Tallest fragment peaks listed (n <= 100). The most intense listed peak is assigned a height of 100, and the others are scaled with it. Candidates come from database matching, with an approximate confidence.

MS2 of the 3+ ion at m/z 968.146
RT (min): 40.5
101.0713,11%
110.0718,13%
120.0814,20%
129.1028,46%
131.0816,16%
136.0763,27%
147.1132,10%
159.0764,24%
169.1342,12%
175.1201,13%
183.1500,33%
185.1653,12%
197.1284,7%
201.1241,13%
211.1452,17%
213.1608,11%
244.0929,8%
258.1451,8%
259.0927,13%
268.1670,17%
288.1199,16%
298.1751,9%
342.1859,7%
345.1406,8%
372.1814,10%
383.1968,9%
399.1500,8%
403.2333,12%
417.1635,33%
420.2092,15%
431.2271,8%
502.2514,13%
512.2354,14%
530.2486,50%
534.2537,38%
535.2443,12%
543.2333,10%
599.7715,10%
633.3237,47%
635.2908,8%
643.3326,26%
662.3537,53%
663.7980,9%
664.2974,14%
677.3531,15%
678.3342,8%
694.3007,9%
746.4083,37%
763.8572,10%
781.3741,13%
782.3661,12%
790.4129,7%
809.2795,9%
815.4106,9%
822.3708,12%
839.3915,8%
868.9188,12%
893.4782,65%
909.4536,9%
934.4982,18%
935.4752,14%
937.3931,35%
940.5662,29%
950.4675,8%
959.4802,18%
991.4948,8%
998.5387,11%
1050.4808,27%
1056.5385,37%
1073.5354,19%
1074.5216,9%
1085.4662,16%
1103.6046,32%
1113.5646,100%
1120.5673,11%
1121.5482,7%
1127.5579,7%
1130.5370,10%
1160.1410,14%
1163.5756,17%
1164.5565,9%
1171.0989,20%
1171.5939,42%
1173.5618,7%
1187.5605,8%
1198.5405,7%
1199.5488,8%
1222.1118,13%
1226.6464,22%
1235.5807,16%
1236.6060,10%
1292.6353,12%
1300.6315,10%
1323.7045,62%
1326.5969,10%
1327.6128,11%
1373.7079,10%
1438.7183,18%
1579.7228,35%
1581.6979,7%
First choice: SAEELIKYGEDTQDPLGYFIVNGSEK, probability 99%
Modifications: none; Formula: C129H196N30O46; Calculated mass: 2901.3920 Da; Matched intensity: 58%; Bonds covered: 19 of 25; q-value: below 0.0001; Protein: DNA-directed RNA polymerase (rpoB2, Q6LXJ0); Residues: 132-157; Species: Methanococcus maripaludis
Labelled peaks:
1113.5646 → y10
893.4782 → y8
1323.7045 → y12
662.3537 → y12 2+
530.2486 → b5
633.3237 → y6
129.1028 → y1-H2O
534.2537 → y5
1056.5385 → y9
746.4083 → y7
1579.7228 → b14
183.1500 → int(PL-CO)
417.1635 → b4
136.0763 → Y immonium
643.3326 → b6
159.0764 → b2
1226.6464 → y11
120.0814 → F immonium
1438.7183 → y13
934.4982 → b8
211.1452 → int(PL)
268.1670 → int(PLG)
131.0816 → a2
1235.5807 → b11
288.1199 → b3
420.2092 → y4
512.2354 → b5-H2O
502.2514 → a5
259.0927 → int(EE)
185.1653 → int(IV-CO)
213.1608 → int(IV)
101.0713 → Q immonium
1120.5673 → b10
147.1132 → y1
1130.5370 → y20 2+
383.1968 → int(DPLG)
244.0929 → int(QD)
258.1451 → y2-H2O
399.1500 → b4-H2O
345.1406 → int(DTQ)
1121.5482 → y20-H2O 2+

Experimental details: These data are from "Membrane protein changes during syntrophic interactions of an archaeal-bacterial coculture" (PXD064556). Species listed for the study: Nitratidesulfovibrio vulgaris str. Hildenborough and Methanococcus maripaludis S2. Sample conditions: material: whole cells; medium: CCMA medium, anaerobic, 37 °C; time: stationary phase. Cleaved with trypsin. Fragmentation by HCD; spectra measured on Orbitrap Exploris 480.